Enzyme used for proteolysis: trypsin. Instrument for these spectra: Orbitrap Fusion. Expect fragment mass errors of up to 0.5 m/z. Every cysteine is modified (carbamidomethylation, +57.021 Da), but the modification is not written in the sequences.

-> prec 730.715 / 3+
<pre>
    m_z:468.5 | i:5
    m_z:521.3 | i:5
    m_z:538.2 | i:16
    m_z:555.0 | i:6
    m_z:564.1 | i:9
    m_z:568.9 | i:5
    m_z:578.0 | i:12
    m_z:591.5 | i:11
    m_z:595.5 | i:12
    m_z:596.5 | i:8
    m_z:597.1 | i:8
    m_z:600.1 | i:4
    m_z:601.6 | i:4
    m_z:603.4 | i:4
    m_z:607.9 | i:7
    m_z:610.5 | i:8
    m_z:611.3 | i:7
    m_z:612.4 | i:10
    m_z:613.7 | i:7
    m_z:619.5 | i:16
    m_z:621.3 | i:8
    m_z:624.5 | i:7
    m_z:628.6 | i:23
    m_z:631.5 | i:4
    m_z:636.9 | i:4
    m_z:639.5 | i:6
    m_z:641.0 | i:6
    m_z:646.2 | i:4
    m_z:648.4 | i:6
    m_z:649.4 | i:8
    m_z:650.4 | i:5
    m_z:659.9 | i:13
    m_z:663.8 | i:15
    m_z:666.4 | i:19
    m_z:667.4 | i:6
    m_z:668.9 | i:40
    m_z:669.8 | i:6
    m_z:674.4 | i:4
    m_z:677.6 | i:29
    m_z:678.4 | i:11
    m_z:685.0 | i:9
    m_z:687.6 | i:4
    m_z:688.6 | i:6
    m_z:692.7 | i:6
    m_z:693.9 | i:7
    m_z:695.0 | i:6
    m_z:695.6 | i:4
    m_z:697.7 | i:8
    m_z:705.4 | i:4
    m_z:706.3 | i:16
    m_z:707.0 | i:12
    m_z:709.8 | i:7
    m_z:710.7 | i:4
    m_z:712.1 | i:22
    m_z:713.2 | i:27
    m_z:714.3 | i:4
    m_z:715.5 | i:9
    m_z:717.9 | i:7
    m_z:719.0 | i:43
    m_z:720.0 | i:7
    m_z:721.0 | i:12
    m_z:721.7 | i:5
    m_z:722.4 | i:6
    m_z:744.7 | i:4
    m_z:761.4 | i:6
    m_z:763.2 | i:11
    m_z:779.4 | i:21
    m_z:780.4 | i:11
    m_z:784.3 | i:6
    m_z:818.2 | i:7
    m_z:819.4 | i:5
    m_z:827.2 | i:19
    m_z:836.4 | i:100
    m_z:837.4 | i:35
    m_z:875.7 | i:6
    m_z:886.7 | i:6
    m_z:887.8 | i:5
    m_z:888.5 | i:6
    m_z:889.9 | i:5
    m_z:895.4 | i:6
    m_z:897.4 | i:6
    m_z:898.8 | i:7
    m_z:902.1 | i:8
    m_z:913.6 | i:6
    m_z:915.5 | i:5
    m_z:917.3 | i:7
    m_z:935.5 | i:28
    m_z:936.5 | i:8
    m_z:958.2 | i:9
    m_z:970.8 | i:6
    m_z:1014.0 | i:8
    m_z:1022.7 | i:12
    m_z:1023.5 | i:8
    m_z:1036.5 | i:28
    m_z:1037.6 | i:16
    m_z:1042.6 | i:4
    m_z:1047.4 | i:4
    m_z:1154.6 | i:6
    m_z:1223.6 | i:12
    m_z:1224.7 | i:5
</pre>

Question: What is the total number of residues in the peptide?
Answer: It contains 19 residues.

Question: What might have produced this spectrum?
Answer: EKGQELLDQLTVGLQDFEK
Probability: 0.99

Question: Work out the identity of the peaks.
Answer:
y4 538.2
b10²⁺ 578.0
b11-H2O²⁺ 619.5
b11²⁺ 628.6
y5 666.4
b12-H2O²⁺ 668.9
b13²⁺ 706.3
y6-H2O 761.4
b14²⁺ 763.2
y6 779.4
b15²⁺ 827.2
y7 836.4
y7 M+1 837.4
y8 935.5
y8 M+1 936.5
b17²⁺ or y17-H2O²⁺ 958.2
b18²⁺ 1022.7
y9 1036.5
y9 M+1 1037.6
b10 1154.6

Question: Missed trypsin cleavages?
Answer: 1 missed: after K2.